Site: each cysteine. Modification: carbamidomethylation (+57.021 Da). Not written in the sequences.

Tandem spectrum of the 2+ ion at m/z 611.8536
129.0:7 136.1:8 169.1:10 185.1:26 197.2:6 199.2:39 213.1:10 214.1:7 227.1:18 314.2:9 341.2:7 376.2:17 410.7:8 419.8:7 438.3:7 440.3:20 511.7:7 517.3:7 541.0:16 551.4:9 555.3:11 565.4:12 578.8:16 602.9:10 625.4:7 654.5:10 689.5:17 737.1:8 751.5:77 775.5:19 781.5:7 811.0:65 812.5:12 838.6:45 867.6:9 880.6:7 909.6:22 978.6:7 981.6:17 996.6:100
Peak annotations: 185.1 (y1), 199.2 (a2), 227.1 (b2), 314.2 (b3), 376.2 (y7^2+), 410.7 (y8-18^2+), 419.8 (y8^2+), 440.3 (y4), 551.4 (b6-18), 555.3 (y5), 602.9 (precursor-18^2+), 654.5 (y6), 751.5 (y7), 838.6 (y8), 909.6 (y9), 978.6 (y10-18), 996.6 (y10)
Potential peptides:
1) LLSASPVDAAIR[+10.0083] (prob. 0.99)
PTMs: a heavy SILAC label on R12 | Theoretical neutral mass: 1221.6957 Da | Precursor mass error: -2.5 ppm | Share of listed intensity explained: 60% | Source protein: Aladin (AAAS, Q9NRG9) | Position in protein: 259-270 | Protein's organism: Homo sapiens | Neutral mass: 1221.693 Da | Order not shown by the fragments: A9-I11

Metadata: Source species: Homo sapiens. Recorded for this sample: strain: HEK293 Flp-In T-REx; material: whole cell lysate; medium: SILAC DMEM high glucose with 10% dialyzed FBS; time: 72 h after siRNA transfection; silac mix: TRABD siRNA versus non-targeting siRNA. The proteins were cleaved with trypsin. The peptide ions were fragmented by HCD; the mass spectrometer was Orbitrap Ascend. Fragment tolerance: 0.5 m/z.